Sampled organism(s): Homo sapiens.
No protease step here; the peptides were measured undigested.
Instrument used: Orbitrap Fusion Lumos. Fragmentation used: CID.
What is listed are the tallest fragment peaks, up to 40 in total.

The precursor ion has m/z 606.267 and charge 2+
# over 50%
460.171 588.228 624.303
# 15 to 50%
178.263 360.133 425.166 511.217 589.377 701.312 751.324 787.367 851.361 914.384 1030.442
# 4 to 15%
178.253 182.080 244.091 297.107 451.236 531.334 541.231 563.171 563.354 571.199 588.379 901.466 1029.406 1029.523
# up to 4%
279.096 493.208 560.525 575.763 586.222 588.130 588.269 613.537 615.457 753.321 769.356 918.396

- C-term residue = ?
  Tyrosine, symbol Y.

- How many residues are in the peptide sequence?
  It has 9 residues.

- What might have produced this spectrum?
  SFFEIYNEY (99%)

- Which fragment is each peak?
  m/z 182.080: y1
m/z 425.166: y3
m/z 588.228: y4
m/z 701.312: y5
m/z 511.217: b4
m/z 624.303: b5
m/z 787.367: b6
m/z 1030.442: b8
m/z 571.199: y4-NH3
m/z 493.208: b4-H2O
m/z 769.356: b6-H2O
m/z 244.091: int(NE)
Probable second peptide in the scan: NNMPFFYDY/2 at m/z 605.75, with y2 297.107, b3 360.133, y3 460.171, b6 751.324, y6 851.361, b7 914.384, b8 1029.406